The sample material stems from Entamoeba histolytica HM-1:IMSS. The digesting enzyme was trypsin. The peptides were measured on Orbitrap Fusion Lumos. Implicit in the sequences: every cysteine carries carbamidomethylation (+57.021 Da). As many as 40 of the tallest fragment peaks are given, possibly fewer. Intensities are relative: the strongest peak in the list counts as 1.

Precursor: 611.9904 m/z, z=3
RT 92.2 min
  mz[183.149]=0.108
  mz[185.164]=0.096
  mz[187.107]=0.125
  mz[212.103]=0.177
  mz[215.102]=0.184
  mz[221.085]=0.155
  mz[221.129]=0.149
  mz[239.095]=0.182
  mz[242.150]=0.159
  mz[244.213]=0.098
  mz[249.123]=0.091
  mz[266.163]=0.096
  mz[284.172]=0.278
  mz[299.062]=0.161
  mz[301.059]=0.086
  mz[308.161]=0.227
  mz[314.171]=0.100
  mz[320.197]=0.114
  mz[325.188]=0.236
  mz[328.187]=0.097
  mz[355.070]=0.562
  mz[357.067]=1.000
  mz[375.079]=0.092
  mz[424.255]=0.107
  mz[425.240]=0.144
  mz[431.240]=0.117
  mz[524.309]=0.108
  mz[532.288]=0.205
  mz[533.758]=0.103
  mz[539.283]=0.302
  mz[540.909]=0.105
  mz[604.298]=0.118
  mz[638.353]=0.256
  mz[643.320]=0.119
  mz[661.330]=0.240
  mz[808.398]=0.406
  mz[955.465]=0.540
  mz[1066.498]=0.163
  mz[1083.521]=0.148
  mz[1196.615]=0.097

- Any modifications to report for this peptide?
  No, there is none to report.

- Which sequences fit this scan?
  NPLVDVLQFFETFHK 99%

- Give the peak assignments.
  284.172  y2
431.240  y3
532.288  y4
661.330  y5
808.398  y6
955.465  y7
1083.521  y8
1196.615  y9
212.103  b2
325.188  b3
424.255  b4
539.283  b5
638.353  b6
266.163  y2-H2O
643.320  y5-H2O
1066.498  y8-NH3
533.758  y8-NH3²⁺
308.161  b3-NH3
187.107  internal VD-CO
215.102  internal VD
221.129  internal TF-CO
242.150  internal LQ
249.123  internal TF
314.171  internal VDV
328.187  internal LVD
425.240  internal PLVD
524.309  internal PLVDV